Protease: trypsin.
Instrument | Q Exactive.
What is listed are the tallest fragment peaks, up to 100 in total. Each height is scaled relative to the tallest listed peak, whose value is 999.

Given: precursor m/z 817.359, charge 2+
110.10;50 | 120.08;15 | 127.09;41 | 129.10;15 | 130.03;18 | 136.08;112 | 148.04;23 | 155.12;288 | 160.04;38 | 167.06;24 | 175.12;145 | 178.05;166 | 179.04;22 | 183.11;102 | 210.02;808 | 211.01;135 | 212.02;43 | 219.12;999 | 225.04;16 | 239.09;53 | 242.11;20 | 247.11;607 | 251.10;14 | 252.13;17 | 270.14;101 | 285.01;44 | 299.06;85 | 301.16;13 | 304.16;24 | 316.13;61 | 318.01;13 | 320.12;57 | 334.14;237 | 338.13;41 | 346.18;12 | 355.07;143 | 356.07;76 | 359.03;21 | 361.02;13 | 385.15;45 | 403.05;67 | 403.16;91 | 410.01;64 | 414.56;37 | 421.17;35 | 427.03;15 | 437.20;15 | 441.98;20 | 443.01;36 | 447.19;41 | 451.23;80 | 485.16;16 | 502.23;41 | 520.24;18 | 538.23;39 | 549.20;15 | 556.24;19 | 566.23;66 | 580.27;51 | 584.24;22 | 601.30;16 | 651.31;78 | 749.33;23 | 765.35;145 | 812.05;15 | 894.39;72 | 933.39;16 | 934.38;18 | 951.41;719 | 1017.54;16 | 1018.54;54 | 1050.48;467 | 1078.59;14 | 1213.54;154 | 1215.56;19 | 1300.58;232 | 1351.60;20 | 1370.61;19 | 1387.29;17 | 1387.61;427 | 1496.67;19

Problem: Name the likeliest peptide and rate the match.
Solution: M(ox)VSSYVGENAEFER, probability 99%

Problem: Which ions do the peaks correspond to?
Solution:
- a2, 219.12
- y8, 951.41
- b2, 247.11
- y9, 1050.48
- y12, 1387.61
- b3, 334.14
- y11, 1300.58
- y10, 1213.54
- y6, 765.35
- y1, 175.12
- Y immonium, 136.08
- b2-CH4SO, 183.11
- b3-CH4SO, 270.14
- b4-H2O, 403.16
- y3, 451.23
- y5, 651.31
- y7, 894.39
- b5-H2O, 566.23
- b3-H2O, 316.13
- internal SSY-H2O, 320.12
- y4, 580.27
- internal SSY, 338.13
- b4, 421.17
- y2, 304.16
- b5, 584.24
- F immonium, 120.08
- internal VSSY, 437.20
- internal SY, 251.10

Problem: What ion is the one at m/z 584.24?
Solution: The annotation at m/z 584.24 is b5, which stands for the first 5 residues (MVSSY), charge 1+.

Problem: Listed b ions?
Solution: b2, b3, b4 and b5.

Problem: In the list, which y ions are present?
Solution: y1, y2, y3, y4, y5, y6, y7, y8, y9, y10, y11 and y12.